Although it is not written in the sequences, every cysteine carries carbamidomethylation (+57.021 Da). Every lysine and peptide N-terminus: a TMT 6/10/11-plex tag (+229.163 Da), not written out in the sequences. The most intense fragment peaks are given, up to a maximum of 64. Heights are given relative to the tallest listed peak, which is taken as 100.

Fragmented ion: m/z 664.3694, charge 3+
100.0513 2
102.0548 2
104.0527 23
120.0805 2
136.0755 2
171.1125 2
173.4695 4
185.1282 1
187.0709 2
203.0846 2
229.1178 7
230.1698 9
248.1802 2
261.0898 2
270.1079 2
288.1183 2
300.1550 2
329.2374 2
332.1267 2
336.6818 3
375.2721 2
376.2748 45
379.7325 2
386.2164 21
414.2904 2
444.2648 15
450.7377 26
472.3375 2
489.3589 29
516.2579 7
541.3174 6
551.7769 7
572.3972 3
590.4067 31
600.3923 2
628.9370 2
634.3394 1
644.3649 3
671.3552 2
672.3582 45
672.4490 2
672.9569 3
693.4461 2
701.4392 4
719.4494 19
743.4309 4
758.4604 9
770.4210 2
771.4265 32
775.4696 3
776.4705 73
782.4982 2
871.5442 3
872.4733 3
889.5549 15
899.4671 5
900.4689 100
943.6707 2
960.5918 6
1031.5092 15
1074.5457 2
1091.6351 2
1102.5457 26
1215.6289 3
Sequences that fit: {"VDPMVEMALGETLK": "firm"}
Formula: C82[13C]8H153N17[15N]2O26S2 | Calculated monoisotopic mass: 1990.0885 Da | Matched intensity: 84% | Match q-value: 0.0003 | Source protein: Guanine nucleotide exchange factor synembryn-like protein (CTHT_0058870, G0SCZ0) | Species: Chaetomium thermophilum | Measured neutral mass: 1990.086 Da | Residues whose order the peaks leave open: none
Labelled peaks: imm(E) at 102.0548; imm(M) at 104.0527; int LG at 171.1125; int AL at 185.1282; int GE at 187.0709; int MA at 203.0846; int VE at 229.1178; tag ion at 230.1698; int EM at 261.0898; int GET-18 at 270.1079; int GET at 288.1183; int LGE at 300.1550; b1 at 329.2374; int EMA at 332.1267; y1 at 376.2748; y5-18^2 at 379.7325; b2 at 444.2648; y2-17 at 472.3375; y2 at 489.3589; b3 at 541.3174; y3-18 at 572.3972; y3 at 590.4067; a4 at 644.3649; b4 at 672.3582; y4-18 at 701.4392; y4 at 719.4494; a5 at 743.4309; y5-18 at 758.4604; b5 at 771.4265; y5 at 776.4705; y6-18 at 871.5442; a6 at 872.4733; y6 at 889.5549; b6 at 900.4689; y7 at 960.5918; b7 at 1031.5092; a8 at 1074.5457; y8 at 1091.6351; b8 at 1102.5457; b9 at 1215.6289

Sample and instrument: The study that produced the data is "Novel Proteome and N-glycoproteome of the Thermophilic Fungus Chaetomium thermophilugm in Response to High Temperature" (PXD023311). Sample: Thermochaetoides thermophila. The proteins were cleaved with trypsin. Precursors were fragmented using HCD; instrument: Q Exactive Plus.